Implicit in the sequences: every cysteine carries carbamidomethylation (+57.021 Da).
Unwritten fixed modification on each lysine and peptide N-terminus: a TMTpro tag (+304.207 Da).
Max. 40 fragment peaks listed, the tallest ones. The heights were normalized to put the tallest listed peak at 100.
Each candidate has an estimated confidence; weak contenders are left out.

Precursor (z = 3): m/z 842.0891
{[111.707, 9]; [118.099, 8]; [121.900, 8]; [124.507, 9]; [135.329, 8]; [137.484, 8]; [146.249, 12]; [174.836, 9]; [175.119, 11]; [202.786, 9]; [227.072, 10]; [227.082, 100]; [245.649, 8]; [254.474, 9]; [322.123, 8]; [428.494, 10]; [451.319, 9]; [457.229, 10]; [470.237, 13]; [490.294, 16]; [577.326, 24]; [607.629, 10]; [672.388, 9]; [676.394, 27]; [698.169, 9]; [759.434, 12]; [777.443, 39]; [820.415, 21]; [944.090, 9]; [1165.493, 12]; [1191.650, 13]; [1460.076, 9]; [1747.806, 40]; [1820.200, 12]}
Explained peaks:
y1 175.119
internal PPFQ 470.237
b2 490.294
b3 577.326
b4 676.394
b5-18 759.434
b5 777.443
y7 820.415
y10 1165.493
y15 1747.806
Best match: NASVTPPFQLDDDNLSETTR, probability 90%
Elemental formula: C101[13C]7H171N27[15N]2O40 | Mass error: +1.6 ppm | Bonds covered: 7 of 19 | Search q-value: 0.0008 | Order not fixed by the main ion series: N1-A2, P6-L10, N14-T19

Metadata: Cleavage enzyme: trypsin. Spectrometer: Orbitrap Exploris 480. Processing: isotope clusters collapsed and converted to charge 1; other peaks left as measured.